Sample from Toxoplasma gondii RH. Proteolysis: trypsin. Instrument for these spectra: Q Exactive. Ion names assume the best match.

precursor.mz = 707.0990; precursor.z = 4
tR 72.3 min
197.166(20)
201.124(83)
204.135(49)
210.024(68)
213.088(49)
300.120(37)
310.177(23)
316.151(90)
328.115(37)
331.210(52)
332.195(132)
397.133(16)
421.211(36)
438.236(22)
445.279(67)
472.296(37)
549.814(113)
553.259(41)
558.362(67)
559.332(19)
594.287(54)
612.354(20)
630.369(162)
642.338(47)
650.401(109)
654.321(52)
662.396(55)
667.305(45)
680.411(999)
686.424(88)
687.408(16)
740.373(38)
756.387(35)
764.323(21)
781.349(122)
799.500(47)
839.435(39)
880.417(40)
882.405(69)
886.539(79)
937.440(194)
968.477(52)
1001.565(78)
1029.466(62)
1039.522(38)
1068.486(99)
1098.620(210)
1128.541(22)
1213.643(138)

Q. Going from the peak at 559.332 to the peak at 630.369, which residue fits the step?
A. With a residue mass of 71.037, alanine (A) matches the gap of 71.037.

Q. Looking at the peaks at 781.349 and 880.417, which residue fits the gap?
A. The difference is 99.068, which corresponds to valine (V), residue mass 99.068.

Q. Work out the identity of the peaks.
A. {"310.18": "y2 +YK", "438.24": "y3 +Q", "553.26": "y4 +D", "667.31": "y5 +N", "781.35": "y6 +N", "880.42": "y7 +V", "937.44": "y8 +G", "1068.49": "y9 +M", "472.30": "b4", "559.33": "b5 +S", "630.37": "b6 +A", "642.34": "b12++", "756.39": "b14++ +PM", "421.21": "y3-NH3", "764.32": "y6-NH3", "612.35": "b6-H2O", "1128.54": "b21-NH3++"}

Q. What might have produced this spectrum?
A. KVIMSAPPKDDTPMFVMGVNNDQYK
Estimated probability: 0.99
Also possible: none

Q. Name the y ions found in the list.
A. y2, y3, y4, y5, y6, y7, y8 and y9.